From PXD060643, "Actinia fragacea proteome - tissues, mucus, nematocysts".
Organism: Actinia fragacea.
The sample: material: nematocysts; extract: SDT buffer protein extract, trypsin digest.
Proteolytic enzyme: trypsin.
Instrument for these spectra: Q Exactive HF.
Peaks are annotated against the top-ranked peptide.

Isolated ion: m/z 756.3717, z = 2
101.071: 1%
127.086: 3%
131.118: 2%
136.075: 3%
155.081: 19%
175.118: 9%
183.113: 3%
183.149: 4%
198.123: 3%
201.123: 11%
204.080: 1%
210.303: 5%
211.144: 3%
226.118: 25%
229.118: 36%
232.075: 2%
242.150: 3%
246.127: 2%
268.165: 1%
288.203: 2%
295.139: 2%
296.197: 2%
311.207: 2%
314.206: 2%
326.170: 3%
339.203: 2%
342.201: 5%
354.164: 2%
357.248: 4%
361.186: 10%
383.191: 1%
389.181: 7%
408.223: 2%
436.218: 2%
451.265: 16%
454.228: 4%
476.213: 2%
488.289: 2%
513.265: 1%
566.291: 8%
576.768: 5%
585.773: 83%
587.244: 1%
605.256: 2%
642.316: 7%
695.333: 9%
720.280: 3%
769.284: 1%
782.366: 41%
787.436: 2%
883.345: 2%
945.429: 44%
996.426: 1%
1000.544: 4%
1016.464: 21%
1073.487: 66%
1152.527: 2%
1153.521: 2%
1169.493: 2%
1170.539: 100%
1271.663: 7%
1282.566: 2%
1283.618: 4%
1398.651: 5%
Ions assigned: y1 at 175.118, y2 at 288.203, y3 at 451.265, y4 at 566.291, y5 at 695.333, y6 at 782.366, y7 at 945.429, y8 at 1016.464, y9 at 1073.487, y10 at 1170.539, y10(2+) at 585.773, y11 at 1283.618, y11(2+) at 642.316, y12 at 1398.651, b2 at 229.118, b3 at 342.201, y10-H2O at 1152.527, y10-NH3 at 1153.521, y10-H2O(2+) at 576.768, a2 at 201.123, a3 at 314.206, internal-PG-CO at 127.086, internal-PG at 155.081, internal-LP-CO at 183.149, internal-LP at 211.144, internal-PGA at 226.118, internal-LPG at 268.165, internal-DLP at 326.170, internal-LPGA at 339.203, internal-DLPG at 383.191, internal-PGAY at 389.181, internal-PGAYS at 476.213, internal-PGAYSE at 605.256, immonium Y at 136.075
Call: IDLPGAYSEDYIR
Certainty: 0.99
Calculated monoisotopic mass: 1510.7304 Da; Precursor error: -1.0 ppm; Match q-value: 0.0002; Protein: small monomeric GTPase (LOC116296780, A0A6P8HWE6); Protein positions: 131-143; Neutral mass: 1510.729 Da; Order not fixed by the main ion series: none